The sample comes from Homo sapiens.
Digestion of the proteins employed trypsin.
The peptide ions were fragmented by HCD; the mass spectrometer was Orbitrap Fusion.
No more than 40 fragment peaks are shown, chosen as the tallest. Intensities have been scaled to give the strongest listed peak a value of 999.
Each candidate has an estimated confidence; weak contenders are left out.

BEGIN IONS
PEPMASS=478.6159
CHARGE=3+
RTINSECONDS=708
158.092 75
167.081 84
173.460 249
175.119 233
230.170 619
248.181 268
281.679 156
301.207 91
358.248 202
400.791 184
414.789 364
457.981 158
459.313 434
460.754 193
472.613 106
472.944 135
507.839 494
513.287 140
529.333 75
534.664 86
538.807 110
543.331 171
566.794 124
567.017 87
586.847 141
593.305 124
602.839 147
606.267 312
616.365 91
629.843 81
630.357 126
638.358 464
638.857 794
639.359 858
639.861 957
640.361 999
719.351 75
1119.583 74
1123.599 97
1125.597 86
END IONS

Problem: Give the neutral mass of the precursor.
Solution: With 1.00728 as the proton mass, (m/z − 1.00728) × 3 = 1432.826 Da.

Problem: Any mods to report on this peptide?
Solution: Yes, it has a TMT 6/10/11-plex tag on the N-terminus, a TMT 6/10/11-plex tag on K2 and carbamidomethylation on C5.

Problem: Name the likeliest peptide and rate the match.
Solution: [TMT6plex]-QK[TMT6plex]LPC[Carbamidomethyl]SSR
Confidence: firm

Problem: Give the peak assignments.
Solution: 158.092 = y1-NH3; 175.119 = y1; 230.170 = whole tag; 358.248 = b2^2; 414.789 = b3^2; 472.613 = precursor-H2O^3; 472.944 = precursor-NH3^3; 538.807 = y7^2; 543.331 = b5^2; 586.847 = b6^2; 606.267 = y5; 630.357 = b7^2; 719.351 = y6

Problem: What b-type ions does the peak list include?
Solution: b2, b3, b5, b6 and b7.